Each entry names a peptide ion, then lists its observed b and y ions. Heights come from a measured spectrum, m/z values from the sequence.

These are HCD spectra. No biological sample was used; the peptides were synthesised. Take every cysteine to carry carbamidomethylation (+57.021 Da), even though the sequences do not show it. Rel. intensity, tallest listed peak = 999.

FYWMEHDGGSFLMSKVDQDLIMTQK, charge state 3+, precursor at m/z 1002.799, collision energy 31
147.1128 437 y(1)
275.1714 400 y(2)
311.1390 761 b(2)
376.2191 904 y(3)
497.2183 670 b(3)
507.2596 925 y(4)
620.3436 416 y(5)
628.2588 173 b(4)
659.8554 120 y(11)^2
703.3714 141 y(12)^2
733.4277 379 y(6)
757.3014 95 b(5)
768.8917 222 y(13)^2
848.4546 140 y(7)
894.3604 129 b(6)
970.9946 106 y(17)^2
976.5132 232 y(8)
999.5054 168 y(18)^2
1009.3873 298 b(7)
1057.0188 138 y(19)^2
1091.5402 877 y(9)
1125.5483 252 y(20)^2
1137.4851 301 b(19)^2
1190.0696 122 y(21)^2
1190.6085 999 y(10)
1210.4623 336 b(10)
1250.5692 86 b(21)^2
1318.7035 128 y(11)
1357.5306 267 b(11)
1405.7356 266 y(12)
1470.6147 444 b(12)
1536.7760 160 y(13)
1601.6552 237 b(13)

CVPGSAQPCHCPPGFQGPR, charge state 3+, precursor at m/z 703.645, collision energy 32
175.1190 92 y(1)
260.1064 253 b(2)
329.1932 47 y(3)
379.7008 34 y(7)^2
428.2272 124 y(8)^2
661.3416 68 y(6)
705.3137 213 y(12)^2
758.3944 93 y(7)
848.3776 91 y(15)^2
855.4471 614 y(8)
876.8883 117 y(16)^2
925.4147 999 y(17)^2
1015.4778 192 y(9)
1152.5367 55 y(10)
1409.6201 230 y(12)

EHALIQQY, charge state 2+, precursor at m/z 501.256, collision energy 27
182.0812 617 y(1)
267.1088 166 b(2)
282.6606 30 b(5)^2
310.1397 267 y(2)
338.1459 305 b(3)
346.6899 302 b(6)^2
410.7192 82 b(7)^2
438.1983 46 y(3)
451.2299 796 b(4)
551.2824 13 y(4)
564.3140 999 b(5)
664.3665 47 y(5)
692.3726 570 b(6)
820.4312 240 b(7)

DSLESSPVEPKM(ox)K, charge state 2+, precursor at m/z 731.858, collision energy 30
147.1128 64 y(1)
203.0663 155 b(2)
294.1482 119 y(2)
316.1503 263 b(3)
422.2432 38 y(3)
422.7335 99 y(7)^2
445.1929 305 b(4)
466.2495 56 y(8)^2
509.7655 97 y(9)^2
519.2960 930 y(4)
532.2249 102 b(5)
574.2868 159 y(10)^2
619.2570 71 b(6)
630.8289 147 y(11)^2
648.3385 176 y(5)
674.3448 146 y(12)^2
747.4069 44 y(6)
815.3781 55 b(8)
844.4597 999 y(7)
931.4918 365 y(8)
944.4207 71 b(9)
1018.5237 705 y(9)
1147.5664 281 y(10)
1260.6504 16 y(11)
1316.6039 17 b(12)

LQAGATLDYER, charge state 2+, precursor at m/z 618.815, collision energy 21
175.1190 18 y(1)
242.1499 800 b(2)
304.1616 14 y(2)
313.1870 228 b(3)
370.2085 29 b(4)
434.2140 4 y(7)^2
441.2456 74 b(5)
462.7247 1 y(8)^2
467.2249 42 y(3)
498.2433 28 y(9)^2
542.2933 27 b(6)
562.2725 137 y(10)^2
582.2518 80 y(4)
655.3774 20 b(7)
695.3359 86 y(5)
770.4043 17 b(8)
796.3835 190 y(6)
867.4207 59 y(7)
924.4421 299 y(8)
933.4677 3 b(9)
995.4792 999 y(9)
1062.5103 5 b(10)
1123.5378 9 y(10)

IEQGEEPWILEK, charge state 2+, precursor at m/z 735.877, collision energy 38
147.1128 566 y(1)
243.1339 724 b(2)
276.1554 469 y(2)
371.1925 74 b(3)
389.2395 960 y(3)
393.2314 105 y(6)^2
428.2140 33 b(4)
502.3235 582 y(4)
557.2566 30 b(5)
686.2991 23 b(6)
688.4028 203 y(5)
785.4556 999 y(6)
914.4982 111 y(7)
969.4312 24 b(8)
1043.5408 44 y(8)
1082.5153 39 b(9)
1100.5623 233 y(9)
1228.6208 34 y(10)
1357.6635 23 y(11)

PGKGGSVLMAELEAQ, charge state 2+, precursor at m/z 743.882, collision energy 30
147.0764 999 y(1)
155.0815 24 b(2)
218.1135 915 y(2)
283.1765 151 b(3)
340.1979 19 b(4)
347.1561 108 y(3)
348.7056 12 b(8)^2
397.2194 35 b(5)
414.2258 47 b(9)^2
449.7444 68 b(10)^2
460.2402 92 y(4)
484.2514 69 b(6)
514.2657 363 b(11)^2
570.8077 121 b(12)^2
583.3198 203 b(7)
589.2828 33 y(5)
635.3290 216 b(13)^2
660.3199 41 y(6)
670.8476 175 b(14)^2
696.4039 279 b(8)
791.3604 27 y(7)
827.4444 258 b(9)
898.4815 195 b(10)
904.4445 15 y(8)
1027.5240 314 b(11)
1140.6082 201 b(12)
1269.6508 280 b(13)
1340.6879 192 b(14)
1389.7042 7 y(14)

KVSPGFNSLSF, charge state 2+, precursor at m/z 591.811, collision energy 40
166.0863 999 y(1)
228.1707 67 b(2)
253.1183 611 y(2)
315.2027 172 b(3)
409.2138 62 b(8)^2
469.2769 80 b(5)
616.3453 117 b(6)
730.3882 93 b(7)
817.4203 124 b(8)
868.4199 9 y(8)
930.5043 29 b(9)
1017.5364 8 b(10)